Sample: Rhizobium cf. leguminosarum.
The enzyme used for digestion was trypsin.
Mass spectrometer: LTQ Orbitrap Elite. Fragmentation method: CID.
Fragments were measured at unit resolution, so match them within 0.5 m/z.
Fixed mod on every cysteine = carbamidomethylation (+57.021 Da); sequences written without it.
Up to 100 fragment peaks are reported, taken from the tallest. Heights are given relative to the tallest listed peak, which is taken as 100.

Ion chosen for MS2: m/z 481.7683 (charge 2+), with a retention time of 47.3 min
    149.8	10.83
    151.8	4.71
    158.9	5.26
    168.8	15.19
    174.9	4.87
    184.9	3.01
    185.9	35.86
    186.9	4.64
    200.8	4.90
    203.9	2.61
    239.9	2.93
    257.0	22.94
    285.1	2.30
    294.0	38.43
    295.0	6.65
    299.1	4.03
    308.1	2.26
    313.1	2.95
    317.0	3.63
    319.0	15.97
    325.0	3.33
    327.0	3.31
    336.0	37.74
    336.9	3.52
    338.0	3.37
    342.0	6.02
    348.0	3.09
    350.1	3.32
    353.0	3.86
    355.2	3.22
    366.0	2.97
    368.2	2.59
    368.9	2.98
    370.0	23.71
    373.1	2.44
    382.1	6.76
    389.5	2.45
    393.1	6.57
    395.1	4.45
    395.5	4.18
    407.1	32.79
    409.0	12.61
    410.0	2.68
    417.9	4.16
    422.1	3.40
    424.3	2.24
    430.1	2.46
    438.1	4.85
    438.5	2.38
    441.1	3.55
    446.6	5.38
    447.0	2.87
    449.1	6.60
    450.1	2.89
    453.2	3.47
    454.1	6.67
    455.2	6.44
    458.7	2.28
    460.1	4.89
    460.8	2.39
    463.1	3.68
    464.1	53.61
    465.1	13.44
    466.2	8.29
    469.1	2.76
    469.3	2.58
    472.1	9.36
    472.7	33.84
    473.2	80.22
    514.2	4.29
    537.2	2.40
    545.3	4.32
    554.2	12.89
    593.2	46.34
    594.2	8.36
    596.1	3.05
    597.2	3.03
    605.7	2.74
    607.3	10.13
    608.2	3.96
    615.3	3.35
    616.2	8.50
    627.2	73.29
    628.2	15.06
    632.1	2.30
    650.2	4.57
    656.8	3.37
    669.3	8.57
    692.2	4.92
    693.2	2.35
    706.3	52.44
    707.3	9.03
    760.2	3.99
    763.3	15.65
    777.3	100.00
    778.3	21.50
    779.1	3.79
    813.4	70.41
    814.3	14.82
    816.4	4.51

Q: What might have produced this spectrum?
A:
1) GQALIADFK, near certain

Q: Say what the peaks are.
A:
294.0,y2
409.0,y3
593.2,y5
706.3,y6
777.3,y7
185.9,b2
257.0,b3
370.0,b4
554.2,b6
669.3,b7
816.4,b8
463.1,y4-NH3
168.8,b2-NH3
239.9,b3-NH3
353.0,b4-NH3
537.2,b6-NH3
472.7,parent-H2O^2+
410.0,y3 isotope
594.2,y5 isotope
707.3,y6 isotope
778.3,y7 isotope

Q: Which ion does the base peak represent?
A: The annotation at m/z 777.3 is y7, which stands for the last 7 residues (ALIADFK), charge 1+.

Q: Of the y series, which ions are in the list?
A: y2, y3, y5, y6 and y7.